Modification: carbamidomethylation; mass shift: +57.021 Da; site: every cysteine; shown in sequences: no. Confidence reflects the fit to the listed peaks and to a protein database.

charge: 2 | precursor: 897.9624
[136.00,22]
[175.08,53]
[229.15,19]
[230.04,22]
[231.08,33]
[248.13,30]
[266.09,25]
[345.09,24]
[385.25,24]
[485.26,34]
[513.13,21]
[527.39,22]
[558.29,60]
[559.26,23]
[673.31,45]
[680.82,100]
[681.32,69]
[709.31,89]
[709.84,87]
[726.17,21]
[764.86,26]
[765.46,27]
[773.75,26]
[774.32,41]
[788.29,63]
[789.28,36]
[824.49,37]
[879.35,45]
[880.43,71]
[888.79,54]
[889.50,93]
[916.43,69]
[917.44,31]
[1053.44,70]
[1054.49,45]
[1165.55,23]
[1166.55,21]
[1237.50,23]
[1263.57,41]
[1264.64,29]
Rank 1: FTEGPPLHKDDVNGIR
Estimated confidence: 99%
Mass error: +2.3 ppm
Species: Homo sapiens
Order taken from the database: V12-N13, G14-I15
Explained peaks: {"y12^2": 680.82, "y13^2": 709.31, "y9": 1053.44, "y8": 916.43, "y7": 788.29, "y5": 558.29, "precursor-H2O^2": 888.79, "y1": 175.08, "b8": 879.35, "y9 iso1": 1054.49, "y6": 673.31, "y14^2": 774.32, "y11": 1263.57, "y15^2": 824.49, "y7 iso1": 789.28, "b2-H2O": 231.08, "y8 iso1": 917.44, "y11 iso1": 1264.64, "y14-H2O^2": 764.86, "y3": 345.09, "b11": 1237.50, "y5 iso1": 559.26, "y9^2": 527.39, "y10": 1166.55}

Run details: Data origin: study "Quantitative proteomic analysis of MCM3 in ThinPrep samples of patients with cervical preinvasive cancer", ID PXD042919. The sample was taken from Homo sapiens. Digestion enzyme: trypsin. Fragments were measured at unit resolution, so match them within 0.5 m/z.